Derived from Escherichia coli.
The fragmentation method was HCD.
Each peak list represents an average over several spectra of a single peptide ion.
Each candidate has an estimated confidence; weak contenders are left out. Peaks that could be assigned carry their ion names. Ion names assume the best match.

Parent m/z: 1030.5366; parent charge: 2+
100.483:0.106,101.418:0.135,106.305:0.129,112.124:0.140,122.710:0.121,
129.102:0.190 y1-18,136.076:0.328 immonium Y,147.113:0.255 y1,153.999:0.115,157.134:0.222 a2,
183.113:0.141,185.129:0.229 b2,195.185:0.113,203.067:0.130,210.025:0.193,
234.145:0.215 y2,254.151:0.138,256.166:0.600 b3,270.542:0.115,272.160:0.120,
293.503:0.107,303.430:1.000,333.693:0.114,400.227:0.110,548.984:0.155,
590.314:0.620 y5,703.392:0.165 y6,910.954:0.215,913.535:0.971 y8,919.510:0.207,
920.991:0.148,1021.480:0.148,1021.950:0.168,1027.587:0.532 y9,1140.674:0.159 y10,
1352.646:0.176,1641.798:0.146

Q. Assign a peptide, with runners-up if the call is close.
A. ALAYGSQDNLNPLINEISK
Estimated confidence: 99%
Close rivals: none in contention